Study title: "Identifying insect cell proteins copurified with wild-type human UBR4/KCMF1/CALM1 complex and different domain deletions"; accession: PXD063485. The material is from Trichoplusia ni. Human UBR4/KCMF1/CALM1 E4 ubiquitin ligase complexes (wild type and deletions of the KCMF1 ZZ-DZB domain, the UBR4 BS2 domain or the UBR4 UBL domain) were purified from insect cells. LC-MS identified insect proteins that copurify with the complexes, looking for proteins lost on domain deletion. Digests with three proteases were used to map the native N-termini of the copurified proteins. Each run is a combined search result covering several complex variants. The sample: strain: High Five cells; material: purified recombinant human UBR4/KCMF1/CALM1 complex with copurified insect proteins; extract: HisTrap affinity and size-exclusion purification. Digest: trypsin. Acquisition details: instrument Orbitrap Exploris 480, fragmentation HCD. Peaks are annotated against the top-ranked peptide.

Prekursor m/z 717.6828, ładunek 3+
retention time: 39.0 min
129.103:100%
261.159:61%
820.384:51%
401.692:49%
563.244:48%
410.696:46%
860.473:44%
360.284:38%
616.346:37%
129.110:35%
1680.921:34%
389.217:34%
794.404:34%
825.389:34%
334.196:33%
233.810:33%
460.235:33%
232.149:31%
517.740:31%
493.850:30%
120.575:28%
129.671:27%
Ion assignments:
| m/z | ion |
|---|---|
| 129.103 | y(1)-H2O+ |
| 261.159 | y(2)+ |
| 389.217 | y(3)+ |
| 401.692 | b(7)-H2O++ |
| 410.696 | b(7)++ |
| 460.235 | b(8)++ |
| 517.740 | b(9)++ |
| 563.244 | b(5)+ |
| 616.346 | y(5)+ |
| 820.384 | b(7)+ |
| 825.389 | b(14)++ |
| 860.473 | y(7)+ |
ID: GRMSMKEVDEQMLNIQNK
Match confidence: near certain
Modified residues: none | Elemental formula: C87H151N27O30S3 | Monoisotopic mass: 2150.0282 Da | Error: -0.8 ppm | Intensity explained: 64% | Bonds covered: 9 of 17 | Neutral mass: 2150.027 Da